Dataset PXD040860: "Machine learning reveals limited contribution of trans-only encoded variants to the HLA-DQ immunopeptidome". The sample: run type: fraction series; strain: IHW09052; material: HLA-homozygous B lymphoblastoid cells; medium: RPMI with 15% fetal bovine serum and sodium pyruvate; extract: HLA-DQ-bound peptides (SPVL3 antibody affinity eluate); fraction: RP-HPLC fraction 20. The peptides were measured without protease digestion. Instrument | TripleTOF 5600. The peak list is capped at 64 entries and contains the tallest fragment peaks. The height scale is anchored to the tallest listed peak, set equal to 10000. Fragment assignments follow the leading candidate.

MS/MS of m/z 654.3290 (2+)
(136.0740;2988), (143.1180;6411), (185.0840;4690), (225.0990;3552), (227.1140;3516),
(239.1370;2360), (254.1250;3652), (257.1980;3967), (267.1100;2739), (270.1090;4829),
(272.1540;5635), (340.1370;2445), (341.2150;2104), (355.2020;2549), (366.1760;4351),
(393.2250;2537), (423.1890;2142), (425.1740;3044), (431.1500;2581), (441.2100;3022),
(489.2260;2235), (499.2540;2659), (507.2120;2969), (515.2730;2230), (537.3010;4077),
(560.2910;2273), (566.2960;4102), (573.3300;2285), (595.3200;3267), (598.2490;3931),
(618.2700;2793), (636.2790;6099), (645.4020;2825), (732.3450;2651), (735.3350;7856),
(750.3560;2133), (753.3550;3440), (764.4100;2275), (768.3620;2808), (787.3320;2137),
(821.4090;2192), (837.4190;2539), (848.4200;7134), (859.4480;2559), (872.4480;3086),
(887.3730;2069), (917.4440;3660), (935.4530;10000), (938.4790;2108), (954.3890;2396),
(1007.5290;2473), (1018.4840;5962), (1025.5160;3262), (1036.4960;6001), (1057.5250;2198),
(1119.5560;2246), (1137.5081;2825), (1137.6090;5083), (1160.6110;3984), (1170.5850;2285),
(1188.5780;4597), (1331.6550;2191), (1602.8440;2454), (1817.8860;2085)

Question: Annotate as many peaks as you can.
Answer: y_4 (507.21), y_6 +VE (735.34), y_7 +I (848.42), y_8 +S (935.45), y_9 +T (1036.50), b_6 (573.33), b_9 +VEH (938.48), b_10 +S (1025.52), b_11 +Y (1188.58), y_8-H2O (917.44), y_9-H2O (1018.48), b_4-H2O (355.20), b_10-H2O (1007.53), b_11-H2O (1170.59), a_2 (143.12), internal-VEH (366.18), immonium Y (136.07)

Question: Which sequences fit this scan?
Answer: GITTSIVEHSYT, secure

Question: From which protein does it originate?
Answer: Apolipoprotein L3 (APOL3, O95236), residues 234 to 245.

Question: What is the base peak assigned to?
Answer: The ion y_8 gives the peak at m/z 935.4530; it corresponds to the last 8 residues (SIVEHSYT), charge 1+.

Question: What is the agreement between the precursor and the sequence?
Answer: Against the calculated m/z of 654.3275, the error is +2.3 ppm.

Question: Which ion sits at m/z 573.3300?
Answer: For m/z 573.3300, the assignment is b_6: the first 6 residues (GITTSI), charge 1+.